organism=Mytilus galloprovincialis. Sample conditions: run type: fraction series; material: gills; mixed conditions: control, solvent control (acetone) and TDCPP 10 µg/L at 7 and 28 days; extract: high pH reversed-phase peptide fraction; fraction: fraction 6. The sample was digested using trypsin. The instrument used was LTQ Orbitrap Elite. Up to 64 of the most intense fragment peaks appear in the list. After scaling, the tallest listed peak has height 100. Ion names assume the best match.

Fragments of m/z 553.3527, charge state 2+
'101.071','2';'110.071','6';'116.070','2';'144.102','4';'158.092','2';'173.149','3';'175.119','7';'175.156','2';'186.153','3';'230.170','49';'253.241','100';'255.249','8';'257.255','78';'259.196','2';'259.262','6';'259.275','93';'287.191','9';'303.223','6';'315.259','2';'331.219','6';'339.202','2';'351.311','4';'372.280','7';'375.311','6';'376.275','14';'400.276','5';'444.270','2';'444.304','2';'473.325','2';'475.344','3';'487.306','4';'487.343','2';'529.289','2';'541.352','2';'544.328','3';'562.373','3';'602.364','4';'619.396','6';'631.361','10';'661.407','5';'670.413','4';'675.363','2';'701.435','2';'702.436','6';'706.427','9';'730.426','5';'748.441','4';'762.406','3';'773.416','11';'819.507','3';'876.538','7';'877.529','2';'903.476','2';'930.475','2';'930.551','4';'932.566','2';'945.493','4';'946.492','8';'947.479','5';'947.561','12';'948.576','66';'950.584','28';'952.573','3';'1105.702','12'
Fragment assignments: 376.275 is y1 +K(tmt) | 475.344 is y2 +V | 562.373 is y3 +S | 619.396 is y4 +G | 706.427 is y5 +S | 819.507 is y6 +L | 287.191 is b1 +(tmt)-G | 400.276 is b2 +L | 487.306 is b3 +S | 544.328 is b4 +G | 631.361 is b5 +S | 730.426 is b6 +V | 602.364 is y4-NH3 | 259.196 is a1 | 372.280 is a2 | 702.436 is a6 | 1105.702 is p | 230.170 is cleaved tag
Assignment: (tmt)-GLSGSVK(tmt)
Estimated probability: 90%
Not ruled out: none
Elemental formula: C43[13C]8H90N10[15N]2O14
Monoisotopic mass: 1104.6909 Da
Mass error: -0.0 ppm
Matched intensity: 23%
Bond coverage: 6 of 6
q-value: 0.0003
Taxon: Mytilus galloprovincialis